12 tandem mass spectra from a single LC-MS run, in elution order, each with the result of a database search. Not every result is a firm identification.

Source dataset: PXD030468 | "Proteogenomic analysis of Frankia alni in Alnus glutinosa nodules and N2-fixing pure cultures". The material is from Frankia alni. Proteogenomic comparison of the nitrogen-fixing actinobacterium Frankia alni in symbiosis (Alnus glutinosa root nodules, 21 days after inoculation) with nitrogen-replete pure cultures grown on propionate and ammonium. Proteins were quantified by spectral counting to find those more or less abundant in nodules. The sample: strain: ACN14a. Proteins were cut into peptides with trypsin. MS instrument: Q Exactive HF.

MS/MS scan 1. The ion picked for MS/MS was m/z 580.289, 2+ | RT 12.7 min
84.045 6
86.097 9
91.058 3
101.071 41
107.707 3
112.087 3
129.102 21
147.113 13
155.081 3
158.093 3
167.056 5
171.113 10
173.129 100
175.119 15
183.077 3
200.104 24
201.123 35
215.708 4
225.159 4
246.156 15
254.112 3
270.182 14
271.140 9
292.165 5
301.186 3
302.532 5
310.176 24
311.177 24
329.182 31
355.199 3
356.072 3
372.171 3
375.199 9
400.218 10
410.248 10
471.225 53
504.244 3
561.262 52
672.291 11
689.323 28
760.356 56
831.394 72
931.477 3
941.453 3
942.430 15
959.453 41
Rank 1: NTLAADAAEGAR
Reliability: more likely than not
Alternative assignments: none close
Assigned peaks: 831.394 y9 | 760.356 y8 | 329.182 b3 | 689.323 y7 | 246.156 y2 | 175.119 y1 | 672.291 y7-NH3 | 400.218 b4 | 86.097 imm(L/I) | 84.045 imm(E-H2O) | 112.087 imm(R-NH3) | 301.186 a3 | 372.171 y8-NH3^2+ | 158.093 y1-NH3

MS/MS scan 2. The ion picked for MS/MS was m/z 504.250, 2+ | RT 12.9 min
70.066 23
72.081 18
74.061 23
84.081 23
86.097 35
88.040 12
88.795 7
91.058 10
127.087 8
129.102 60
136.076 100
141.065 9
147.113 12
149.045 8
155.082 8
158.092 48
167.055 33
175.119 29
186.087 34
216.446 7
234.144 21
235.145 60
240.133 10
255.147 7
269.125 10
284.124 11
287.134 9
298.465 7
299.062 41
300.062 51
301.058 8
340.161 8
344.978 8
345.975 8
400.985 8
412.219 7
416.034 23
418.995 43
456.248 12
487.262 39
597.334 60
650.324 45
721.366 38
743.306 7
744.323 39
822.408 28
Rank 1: NATAYGASPR
Reliability: highly likely
Alternative assignments: none close
Modifications: none
Residues whose order the peaks leave open: N1-A2, G6-P9
Assigned peaks: 136.076 imm(Y) | 158.092 a2 | 650.324 y6 | 487.262 y5 | 721.366 y7 | 186.087 b2 | 175.119 y1 | 822.408 y8 | 74.061 imm(T) | 70.066 imm(P) | 269.125 b3-H2O | 287.134 b3 | 340.161 b4-H2O | 255.147 y2-NH3

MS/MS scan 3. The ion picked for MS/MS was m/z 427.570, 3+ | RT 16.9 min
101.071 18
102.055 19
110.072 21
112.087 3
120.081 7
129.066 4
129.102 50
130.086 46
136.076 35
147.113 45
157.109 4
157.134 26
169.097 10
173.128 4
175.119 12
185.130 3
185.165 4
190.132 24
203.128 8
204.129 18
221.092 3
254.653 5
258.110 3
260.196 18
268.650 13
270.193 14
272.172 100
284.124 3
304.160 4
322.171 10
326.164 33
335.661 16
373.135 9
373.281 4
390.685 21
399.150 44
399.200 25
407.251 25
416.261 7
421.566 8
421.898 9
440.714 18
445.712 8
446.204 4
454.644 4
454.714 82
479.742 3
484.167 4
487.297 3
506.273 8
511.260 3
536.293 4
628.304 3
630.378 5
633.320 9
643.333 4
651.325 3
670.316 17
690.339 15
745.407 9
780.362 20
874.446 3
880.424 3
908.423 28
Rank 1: unidentified

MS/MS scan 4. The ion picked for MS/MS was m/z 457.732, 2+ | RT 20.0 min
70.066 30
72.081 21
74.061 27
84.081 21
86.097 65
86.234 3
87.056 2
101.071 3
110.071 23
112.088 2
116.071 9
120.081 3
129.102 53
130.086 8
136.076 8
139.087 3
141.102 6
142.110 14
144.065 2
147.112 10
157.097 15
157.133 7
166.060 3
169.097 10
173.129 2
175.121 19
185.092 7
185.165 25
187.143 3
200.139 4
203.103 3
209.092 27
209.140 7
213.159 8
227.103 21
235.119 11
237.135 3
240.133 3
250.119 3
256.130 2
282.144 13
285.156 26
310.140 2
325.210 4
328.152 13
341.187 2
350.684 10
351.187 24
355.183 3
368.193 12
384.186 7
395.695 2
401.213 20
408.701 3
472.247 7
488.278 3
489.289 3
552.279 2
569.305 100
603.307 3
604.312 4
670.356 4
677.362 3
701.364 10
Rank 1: [Acetyl]-TTTPAPER
Reliability: highly likely
Alternative assignments: none close
Modifications: acetylation on the N-terminus
Residues whose order the peaks leave open: P6-E7
Assigned peaks: 569.305 y5 | 70.066 imm(P) | 74.061 imm(T) | 285.156 y5^2+ | 227.103 b2-H2O | 401.213 y3 | 175.121 y1 | 328.152 b3-H2O | 116.071 a1 | 472.247 y4 | 384.186 y3-NH3 | 670.356 y6 | 112.088 imm(R-NH3) | 552.279 y5-NH3 | 144.065 b1

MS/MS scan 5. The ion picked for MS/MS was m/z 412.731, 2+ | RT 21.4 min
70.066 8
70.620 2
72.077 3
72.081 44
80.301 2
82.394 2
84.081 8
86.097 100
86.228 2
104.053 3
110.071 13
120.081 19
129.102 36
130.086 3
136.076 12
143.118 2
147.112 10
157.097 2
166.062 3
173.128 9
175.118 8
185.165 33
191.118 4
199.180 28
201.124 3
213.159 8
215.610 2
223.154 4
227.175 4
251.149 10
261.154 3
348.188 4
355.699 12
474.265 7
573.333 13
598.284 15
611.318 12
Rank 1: unidentified

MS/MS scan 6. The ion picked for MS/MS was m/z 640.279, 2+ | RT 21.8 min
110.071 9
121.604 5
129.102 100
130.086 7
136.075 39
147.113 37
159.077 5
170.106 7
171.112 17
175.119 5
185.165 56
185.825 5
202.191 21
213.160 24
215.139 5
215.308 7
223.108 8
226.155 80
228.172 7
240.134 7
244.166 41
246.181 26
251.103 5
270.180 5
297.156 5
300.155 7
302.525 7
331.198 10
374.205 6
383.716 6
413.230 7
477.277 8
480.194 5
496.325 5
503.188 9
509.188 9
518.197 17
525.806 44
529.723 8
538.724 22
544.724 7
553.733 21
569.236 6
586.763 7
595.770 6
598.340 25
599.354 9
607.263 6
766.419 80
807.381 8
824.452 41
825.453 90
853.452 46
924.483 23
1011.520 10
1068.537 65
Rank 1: not identified
Seems to contain ions of: IVGSASPAPSAAPR (2+), giving 175.119 y1 | 213.160 b2 | 270.180 b3 | 766.419 y8 | 853.452 y9 | 1011.520 y11 | 1068.537 y12

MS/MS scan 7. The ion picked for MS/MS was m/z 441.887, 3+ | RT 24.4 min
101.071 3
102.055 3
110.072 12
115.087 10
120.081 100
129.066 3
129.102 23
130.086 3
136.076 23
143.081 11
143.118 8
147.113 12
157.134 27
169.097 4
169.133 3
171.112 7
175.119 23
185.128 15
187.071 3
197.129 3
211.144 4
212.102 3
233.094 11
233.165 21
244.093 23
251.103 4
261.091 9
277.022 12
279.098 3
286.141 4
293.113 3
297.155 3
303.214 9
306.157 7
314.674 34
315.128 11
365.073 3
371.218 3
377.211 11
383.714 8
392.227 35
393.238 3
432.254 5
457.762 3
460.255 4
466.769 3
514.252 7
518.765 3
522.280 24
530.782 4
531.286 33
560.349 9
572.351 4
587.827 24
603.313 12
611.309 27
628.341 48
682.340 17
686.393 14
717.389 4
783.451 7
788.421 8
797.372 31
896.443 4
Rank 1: LAGDAVDAPHMAR
Reliability: highly likely
Alternative assignments: none close
Modifications: none
Residues whose order the peaks leave open: L1-A2, G3-A5, H10-A12
Assigned peaks: 797.372 y7 | 611.309 y5 | 157.134 a2 | 244.093 internal AGD | 175.119 y1 | 682.340 y6 | 185.128 b2 | 110.072 imm(H) | 315.128 internal AGDA | 306.157 y5^2+ | 514.252 y4 | 896.443 y8 | 286.141 internal DAV

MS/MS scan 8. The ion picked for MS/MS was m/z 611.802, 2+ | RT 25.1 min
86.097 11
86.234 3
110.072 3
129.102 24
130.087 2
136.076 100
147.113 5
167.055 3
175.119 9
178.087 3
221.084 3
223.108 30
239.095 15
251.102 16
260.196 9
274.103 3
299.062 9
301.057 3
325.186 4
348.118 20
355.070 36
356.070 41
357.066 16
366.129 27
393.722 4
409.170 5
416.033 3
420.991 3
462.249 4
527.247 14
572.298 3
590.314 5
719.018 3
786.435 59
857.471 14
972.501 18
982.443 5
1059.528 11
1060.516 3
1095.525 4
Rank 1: no reliable match

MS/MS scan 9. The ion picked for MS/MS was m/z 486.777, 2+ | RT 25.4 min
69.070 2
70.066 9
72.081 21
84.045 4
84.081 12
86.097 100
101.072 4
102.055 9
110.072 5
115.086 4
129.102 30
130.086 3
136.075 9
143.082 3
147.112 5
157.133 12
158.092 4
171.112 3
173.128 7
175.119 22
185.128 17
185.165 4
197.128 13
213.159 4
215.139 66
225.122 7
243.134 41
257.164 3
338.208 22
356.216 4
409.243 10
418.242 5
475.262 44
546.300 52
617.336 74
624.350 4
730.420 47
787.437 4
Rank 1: EIIAAGGSVR
Reliability: almost certain
Alternative assignments: none close
Modifications: none
Residues whose order the peaks leave open: E1-I2, G7-V9
Assigned peaks: 86.097 imm(L/I) | 617.336 y7 | 215.139 a2 | 546.300 y6 | 730.420 y8 | 475.262 y5 | 243.134 b2 | 175.119 y1 | 338.208 b3-H2O | 72.081 imm(V) | 185.128 internal IA | 157.133 internal IA-CO | 409.243 b4-H2O | 102.055 a1 | 225.122 b2-H2O | 418.242 y4 | 356.216 b3 | 158.092 y1-NH3 | 115.086 internal AA-CO | 84.045 imm(E-H2O) | 143.082 internal AA

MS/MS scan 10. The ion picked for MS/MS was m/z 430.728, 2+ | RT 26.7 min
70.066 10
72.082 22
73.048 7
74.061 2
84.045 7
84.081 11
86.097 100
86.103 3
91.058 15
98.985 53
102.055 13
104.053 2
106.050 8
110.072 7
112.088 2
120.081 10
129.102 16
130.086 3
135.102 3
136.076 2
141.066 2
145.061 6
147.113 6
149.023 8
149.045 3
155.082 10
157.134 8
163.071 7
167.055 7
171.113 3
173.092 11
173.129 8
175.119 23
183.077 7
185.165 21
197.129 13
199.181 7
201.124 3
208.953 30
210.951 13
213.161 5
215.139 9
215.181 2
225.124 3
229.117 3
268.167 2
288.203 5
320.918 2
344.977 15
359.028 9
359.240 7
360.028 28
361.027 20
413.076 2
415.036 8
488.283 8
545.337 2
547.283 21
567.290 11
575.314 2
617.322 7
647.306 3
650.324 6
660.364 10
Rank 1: none found

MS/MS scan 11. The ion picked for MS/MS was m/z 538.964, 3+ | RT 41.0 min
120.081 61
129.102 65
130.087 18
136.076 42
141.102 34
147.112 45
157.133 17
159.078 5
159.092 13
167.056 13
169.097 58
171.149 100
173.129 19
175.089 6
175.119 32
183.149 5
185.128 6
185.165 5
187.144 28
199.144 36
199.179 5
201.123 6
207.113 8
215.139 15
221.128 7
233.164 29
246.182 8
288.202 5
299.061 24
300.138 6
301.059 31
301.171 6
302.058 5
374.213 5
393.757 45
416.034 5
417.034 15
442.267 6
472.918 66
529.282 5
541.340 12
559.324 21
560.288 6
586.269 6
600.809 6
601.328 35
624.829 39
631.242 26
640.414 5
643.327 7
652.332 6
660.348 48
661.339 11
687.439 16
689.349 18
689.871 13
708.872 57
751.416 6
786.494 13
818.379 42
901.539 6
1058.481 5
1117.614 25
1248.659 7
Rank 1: none found

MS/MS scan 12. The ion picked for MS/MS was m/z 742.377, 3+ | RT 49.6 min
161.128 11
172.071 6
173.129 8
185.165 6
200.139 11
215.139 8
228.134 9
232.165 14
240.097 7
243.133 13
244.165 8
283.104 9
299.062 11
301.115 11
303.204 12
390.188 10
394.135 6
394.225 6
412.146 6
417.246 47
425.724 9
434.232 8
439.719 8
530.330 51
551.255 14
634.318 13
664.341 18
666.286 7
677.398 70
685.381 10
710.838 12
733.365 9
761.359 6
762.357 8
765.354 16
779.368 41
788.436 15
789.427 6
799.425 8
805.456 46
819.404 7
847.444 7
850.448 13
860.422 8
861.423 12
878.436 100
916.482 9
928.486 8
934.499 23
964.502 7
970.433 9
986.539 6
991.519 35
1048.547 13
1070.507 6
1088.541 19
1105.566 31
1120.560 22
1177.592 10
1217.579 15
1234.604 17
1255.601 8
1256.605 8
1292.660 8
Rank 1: unidentified